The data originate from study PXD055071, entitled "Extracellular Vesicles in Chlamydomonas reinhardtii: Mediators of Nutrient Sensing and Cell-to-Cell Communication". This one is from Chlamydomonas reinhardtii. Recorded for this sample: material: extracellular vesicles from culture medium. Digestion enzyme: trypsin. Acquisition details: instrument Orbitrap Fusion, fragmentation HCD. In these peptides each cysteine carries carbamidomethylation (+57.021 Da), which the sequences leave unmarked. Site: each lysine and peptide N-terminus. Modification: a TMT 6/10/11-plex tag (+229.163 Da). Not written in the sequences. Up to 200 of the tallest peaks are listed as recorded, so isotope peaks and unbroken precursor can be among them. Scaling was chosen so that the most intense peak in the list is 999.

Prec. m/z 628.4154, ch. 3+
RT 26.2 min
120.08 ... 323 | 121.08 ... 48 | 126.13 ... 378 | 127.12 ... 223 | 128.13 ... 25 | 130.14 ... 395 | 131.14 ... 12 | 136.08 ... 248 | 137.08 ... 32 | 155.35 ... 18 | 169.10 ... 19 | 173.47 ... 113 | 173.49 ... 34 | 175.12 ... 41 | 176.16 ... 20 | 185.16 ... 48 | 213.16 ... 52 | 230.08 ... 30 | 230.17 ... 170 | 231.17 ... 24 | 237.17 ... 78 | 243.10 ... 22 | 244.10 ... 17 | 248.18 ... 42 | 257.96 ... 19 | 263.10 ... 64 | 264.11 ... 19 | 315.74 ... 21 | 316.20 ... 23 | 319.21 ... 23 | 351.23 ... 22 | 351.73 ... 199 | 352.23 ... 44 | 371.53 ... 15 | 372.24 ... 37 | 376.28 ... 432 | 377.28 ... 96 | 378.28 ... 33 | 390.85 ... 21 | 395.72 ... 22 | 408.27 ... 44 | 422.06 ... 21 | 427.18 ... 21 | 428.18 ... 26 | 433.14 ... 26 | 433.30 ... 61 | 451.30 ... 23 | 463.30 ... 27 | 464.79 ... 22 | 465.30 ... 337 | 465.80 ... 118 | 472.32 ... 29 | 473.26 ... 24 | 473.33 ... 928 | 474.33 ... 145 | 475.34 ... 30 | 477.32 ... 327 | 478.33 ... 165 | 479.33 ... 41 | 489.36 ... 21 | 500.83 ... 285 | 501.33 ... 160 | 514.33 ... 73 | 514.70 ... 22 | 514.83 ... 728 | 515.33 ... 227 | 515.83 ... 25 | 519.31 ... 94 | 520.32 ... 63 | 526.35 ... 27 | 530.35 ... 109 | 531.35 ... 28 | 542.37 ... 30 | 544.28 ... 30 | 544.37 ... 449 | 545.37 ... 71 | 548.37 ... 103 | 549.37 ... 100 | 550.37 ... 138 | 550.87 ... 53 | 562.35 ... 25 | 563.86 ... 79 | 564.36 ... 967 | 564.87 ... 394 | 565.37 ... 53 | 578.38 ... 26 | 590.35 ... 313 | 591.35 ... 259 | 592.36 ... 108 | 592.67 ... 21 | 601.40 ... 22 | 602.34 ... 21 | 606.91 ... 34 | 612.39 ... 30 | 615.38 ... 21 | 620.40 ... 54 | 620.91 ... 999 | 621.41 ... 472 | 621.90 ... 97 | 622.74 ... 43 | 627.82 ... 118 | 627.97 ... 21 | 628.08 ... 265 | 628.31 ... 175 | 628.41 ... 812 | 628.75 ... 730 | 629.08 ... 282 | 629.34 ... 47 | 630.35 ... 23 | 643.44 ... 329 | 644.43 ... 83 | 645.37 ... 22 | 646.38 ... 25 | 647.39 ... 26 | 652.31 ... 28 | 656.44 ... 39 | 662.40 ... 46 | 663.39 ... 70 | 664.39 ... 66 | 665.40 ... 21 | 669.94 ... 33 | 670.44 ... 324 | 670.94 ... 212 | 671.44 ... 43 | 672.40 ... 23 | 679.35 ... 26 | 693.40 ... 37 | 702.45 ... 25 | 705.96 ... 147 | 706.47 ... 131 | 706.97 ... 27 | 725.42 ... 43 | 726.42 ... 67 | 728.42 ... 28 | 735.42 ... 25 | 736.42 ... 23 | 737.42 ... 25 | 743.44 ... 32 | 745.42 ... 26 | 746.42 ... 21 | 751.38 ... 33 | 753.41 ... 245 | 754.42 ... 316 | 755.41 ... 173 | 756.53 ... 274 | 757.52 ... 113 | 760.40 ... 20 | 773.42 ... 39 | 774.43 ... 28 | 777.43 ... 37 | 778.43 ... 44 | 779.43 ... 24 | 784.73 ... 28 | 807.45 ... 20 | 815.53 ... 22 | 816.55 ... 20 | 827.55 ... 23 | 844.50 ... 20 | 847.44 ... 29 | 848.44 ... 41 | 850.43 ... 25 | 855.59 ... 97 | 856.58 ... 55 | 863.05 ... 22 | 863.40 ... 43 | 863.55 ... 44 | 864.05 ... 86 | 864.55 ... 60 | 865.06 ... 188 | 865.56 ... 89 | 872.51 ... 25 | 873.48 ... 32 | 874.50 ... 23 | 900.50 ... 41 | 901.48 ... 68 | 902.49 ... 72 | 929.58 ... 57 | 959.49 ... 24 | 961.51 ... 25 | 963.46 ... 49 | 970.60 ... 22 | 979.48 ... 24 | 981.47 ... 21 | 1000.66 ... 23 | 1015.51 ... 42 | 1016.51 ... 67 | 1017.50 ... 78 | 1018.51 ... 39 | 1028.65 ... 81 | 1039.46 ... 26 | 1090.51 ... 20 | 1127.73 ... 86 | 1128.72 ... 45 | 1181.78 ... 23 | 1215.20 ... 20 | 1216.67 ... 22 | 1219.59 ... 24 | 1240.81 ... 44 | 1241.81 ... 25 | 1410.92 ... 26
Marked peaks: 376.28 y1 | 473.33 y2 | 237.17 y2^2 | 544.37 y3 | 643.44 y4 | 756.53 y5 | 855.59 y6 | 1181.78 y9 | 702.45 b2 | 351.73 b2^2 | 815.53 b3 | 408.27 b3^2 | 929.58 b4 | 465.30 b4^2 | 1028.65 b5 | 514.83 b5^2 | 1127.73 b6 | 564.36 b6^2 | 1240.81 b7 | 620.91 b7^2 | 670.44 b8^2 | 1410.92 b9 | 705.96 b9^2 | 526.35 y3-H2O | 612.39 b7-NH3^2 | 622.74 parent-NH3^3 | 628.41 parent^3 | 169.10 int AP | 185.16 int VL-CO | 213.16 int VL | 230.17 intact tag | 126.13 reporter | 127.12 reporter | 128.13 reporter | 130.14 reporter | 131.14 reporter | 231.17 intact tag isotope | 352.23 b2^2 isotope | 377.28 y1 isotope | 378.28 y1 2nd isotope | 465.80 b4^2 isotope | 474.33 y2 isotope | 515.33 b5^2 isotope | 515.83 b5^2 2nd isotope | 545.37 y3 isotope | 564.87 b6^2 isotope | 565.37 b6^2 2nd isotope | 621.41 b7^2 isotope | 621.90 b7^2 2nd isotope | 628.75 parent^3 isotope | 629.08 parent^3 2nd isotope | 670.94 b8^2 isotope | 671.44 b8^2 2nd isotope | 706.47 b9^2 isotope | 706.97 b9^2 2nd isotope | 1241.81 b7 isotope
Hits:
- KDINVVLVAPK (confidence 0.99)
Modifications: only the fixed ones | Formula: C79[13C]12H158N17[15N]3O21 | Precursor error: +1.0 ppm | Share of listed intensity explained: 59% | Bond coverage: 9 of 10 | Protein's organism: Chlamydomonas reinhardtii | Neutral mass: 1882.224 Da